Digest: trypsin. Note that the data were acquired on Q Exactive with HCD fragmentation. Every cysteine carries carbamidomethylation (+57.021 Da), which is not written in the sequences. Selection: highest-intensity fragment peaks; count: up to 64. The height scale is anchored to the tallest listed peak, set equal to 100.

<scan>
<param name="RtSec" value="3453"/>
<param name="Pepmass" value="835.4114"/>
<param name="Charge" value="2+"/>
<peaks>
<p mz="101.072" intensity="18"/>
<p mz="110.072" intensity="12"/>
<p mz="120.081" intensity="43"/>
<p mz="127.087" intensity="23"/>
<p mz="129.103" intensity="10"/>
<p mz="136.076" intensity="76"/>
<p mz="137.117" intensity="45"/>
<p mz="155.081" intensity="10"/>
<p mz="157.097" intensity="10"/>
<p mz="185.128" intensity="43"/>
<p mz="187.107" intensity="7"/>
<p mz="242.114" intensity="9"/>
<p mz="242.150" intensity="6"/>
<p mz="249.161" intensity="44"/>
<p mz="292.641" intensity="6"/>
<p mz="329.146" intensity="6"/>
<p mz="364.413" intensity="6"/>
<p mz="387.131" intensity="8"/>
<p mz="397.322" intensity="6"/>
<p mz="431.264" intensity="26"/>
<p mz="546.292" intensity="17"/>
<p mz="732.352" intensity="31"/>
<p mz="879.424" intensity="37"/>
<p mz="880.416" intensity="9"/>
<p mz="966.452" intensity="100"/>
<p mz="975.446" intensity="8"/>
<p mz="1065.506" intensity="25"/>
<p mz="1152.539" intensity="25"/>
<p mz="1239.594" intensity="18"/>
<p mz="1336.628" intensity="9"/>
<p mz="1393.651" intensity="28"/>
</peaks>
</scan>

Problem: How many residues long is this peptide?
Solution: The peptide has 15 residues.

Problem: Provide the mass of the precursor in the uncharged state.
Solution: Taking the proton mass 1.00728 off the m/z and then multiplying by 2 gives 1668.808 Da.

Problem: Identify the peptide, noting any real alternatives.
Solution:
#1 LYGPSSVSFADDFVR[Label:13C(6)15N(4)]: 99%

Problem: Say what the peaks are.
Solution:
| m/z | ion |
|---|---|
| 185.128 | y1+ |
| 431.264 | y3+ |
| 546.292 | y4+ |
| 732.352 | y6+ |
| 879.424 | y7+ |
| 966.452 | y8+ |
| 1065.506 | y9+ |
| 1152.539 | y10+ |
| 1239.594 | y11+ |
| 1336.628 | y12+ |
| 1393.651 | y13+ |
| 249.161 | a2+ |
| 127.087 | GP-CO internal |
| 155.081 | GP internal |
| 187.107 | SV internal |
| 242.114 | GPS internal |
| 329.146 | GPSS internal |
| 120.081 | imm F |
| 136.076 | imm Y |

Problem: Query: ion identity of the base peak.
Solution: m/z 966.452 is assigned as y8+, that is, the last 8 residues (SFADDFVR), charge 1+.

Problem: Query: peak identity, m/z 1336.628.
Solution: m/z 1336.628: y12+, the last 12 residues (PSSVSFADDFVR), charge 1+.